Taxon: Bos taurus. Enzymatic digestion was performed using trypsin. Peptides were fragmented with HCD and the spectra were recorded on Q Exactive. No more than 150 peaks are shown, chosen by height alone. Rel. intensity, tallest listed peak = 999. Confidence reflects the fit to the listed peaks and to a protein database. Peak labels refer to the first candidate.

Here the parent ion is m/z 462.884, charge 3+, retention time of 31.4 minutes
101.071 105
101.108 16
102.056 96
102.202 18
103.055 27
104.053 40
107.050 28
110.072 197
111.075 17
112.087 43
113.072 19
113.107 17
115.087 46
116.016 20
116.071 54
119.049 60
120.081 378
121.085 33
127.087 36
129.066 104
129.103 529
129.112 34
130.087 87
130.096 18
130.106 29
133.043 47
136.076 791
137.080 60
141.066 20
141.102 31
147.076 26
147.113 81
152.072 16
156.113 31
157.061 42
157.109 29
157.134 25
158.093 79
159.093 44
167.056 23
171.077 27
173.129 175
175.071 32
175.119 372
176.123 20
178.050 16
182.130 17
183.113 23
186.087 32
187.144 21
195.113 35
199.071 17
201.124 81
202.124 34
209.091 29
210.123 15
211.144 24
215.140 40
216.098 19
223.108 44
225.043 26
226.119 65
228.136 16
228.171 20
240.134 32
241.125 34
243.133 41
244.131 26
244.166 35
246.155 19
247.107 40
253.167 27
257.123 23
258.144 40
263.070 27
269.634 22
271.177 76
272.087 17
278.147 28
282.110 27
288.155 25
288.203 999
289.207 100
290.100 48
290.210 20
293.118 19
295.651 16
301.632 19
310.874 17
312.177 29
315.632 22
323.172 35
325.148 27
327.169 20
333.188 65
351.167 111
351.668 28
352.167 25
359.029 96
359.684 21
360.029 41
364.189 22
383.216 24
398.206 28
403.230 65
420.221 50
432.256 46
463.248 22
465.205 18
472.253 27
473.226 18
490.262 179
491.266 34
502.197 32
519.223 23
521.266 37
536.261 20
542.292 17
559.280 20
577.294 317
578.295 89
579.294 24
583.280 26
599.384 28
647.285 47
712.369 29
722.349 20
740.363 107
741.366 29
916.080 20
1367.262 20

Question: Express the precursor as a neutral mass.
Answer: 1385.630 Da; that is (m/z − 1.00728) times 3.

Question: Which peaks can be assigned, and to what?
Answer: 101.071 = immonium Q, 101.108 = immonium K, 104.053 = immonium M, 112.087 = immonium R-NH3, 129.066 = internal AG, 129.112 = immonium R, 136.076 = immonium Y, 137.080 = immonium Y isotope, 147.076 = internal SS-CO, 157.061 = internal SS-H2O, 157.109 = y1-H2O, 158.093 = y1-NH3, 175.071 = internal SS, 175.119 = y1, 176.123 = y1 isotope, 186.087 = internal GQ, 199.071 = b2-CH4SO, 244.131 = internal DK, 257.123 = internal AGQ, 263.070 = b2, 271.177 = y2-NH3, 272.087 = internal SSD-H2O, 288.203 = y2, 289.207 = y2 isotope, 290.100 = internal SSD, 290.210 = y2 2nd isotope, 315.632 = b6-NH3++, 327.169 = b3-CH4SO, 398.206 = b4-CH4SO, 403.230 = y3, 472.253 = y4-H2O, 490.262 = y4, 491.266 = y4 isotope, 502.197 = b5-NH3, 519.223 = b5, 559.280 = y5-H2O, 577.294 = y5, 578.295 = y5 isotope, 579.294 = y5 2nd isotope, 647.285 = b6, 722.349 = y6-H2O, 740.363 = y6, 741.366 = y6 isotope

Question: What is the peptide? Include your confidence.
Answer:
1. M(+15.99)DKAGQYSSDLR (99%)

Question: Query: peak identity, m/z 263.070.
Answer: It is b2 at m/z 263.070: the first 2 residues (MD), charge 1+.

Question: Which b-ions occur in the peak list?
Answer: b2, b5 and b6.

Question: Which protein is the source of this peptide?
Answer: Complement C3 (C3, Q2UVX4), residues 678 to 689 (other genes whose proteins hold it: 1).